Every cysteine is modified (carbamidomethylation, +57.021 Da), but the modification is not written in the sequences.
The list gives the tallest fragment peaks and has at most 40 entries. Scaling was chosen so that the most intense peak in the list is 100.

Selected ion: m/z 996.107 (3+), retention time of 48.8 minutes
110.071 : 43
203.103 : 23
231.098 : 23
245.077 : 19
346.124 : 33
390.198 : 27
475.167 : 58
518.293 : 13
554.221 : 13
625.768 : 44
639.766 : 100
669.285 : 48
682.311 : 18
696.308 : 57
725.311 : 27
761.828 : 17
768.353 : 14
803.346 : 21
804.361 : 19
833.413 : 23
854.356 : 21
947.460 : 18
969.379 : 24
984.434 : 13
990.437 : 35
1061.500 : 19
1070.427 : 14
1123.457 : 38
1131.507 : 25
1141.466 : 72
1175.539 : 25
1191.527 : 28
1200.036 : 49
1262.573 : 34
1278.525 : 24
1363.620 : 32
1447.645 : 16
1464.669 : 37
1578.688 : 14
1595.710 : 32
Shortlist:
* TEDEIHEDTAHLMTTSNNNSNNKNEK	0.99
PTMs: none | Molecular formula: C118H188N38O51S | Explained intensity: 88% | From protein: Shugoshin (SGO1, Q08490) | Species: Saccharomyces cerevisiae | Measured neutral mass: 2985.299 Da | Residues whose order the peaks leave open: T1-E2, S20-N22, N24-K26
Ion assignments: y3 = 390.198, y4 = 518.293, y7 = 833.413, y8 = 947.460, y9 = 1061.500, y10 = 1175.539, y11 = 1262.573, y12 = 1363.620, y12++ = 682.311, y13 = 1464.669, y14 = 1595.710, y20++ = 1131.507, y21++ = 1200.036, b2 = 231.098, b3 = 346.124, b4 = 475.167, b6 = 725.311, b7 = 854.356, b8 = 969.379, b9 = 1070.427, b10 = 1141.466, b11 = 1278.525, b11++ = 639.766, b12++ = 696.308, b13++ = 761.828, y13-NH3 = 1447.645, y14-NH3 = 1578.688, y21-NH3++ = 1191.527, b10-H2O = 1123.457, b14-H2O++ = 803.346, a2 = 203.103, precursor-NH3+++ = 990.437, int(ED) = 245.077, immonium H = 110.071

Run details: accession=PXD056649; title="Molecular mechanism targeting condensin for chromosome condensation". The sample under study is from Saccharomyces cerevisiae. Conditions of this sample: material: recombinant full-length Sgo1 with condensin holo-complex; treatment: BS3 crosslinking; extract: gel band, GluC then trypsin digest. The sample was digested using trypsin. The mass spectrometer used for acquisition was Orbitrap Fusion Lumos.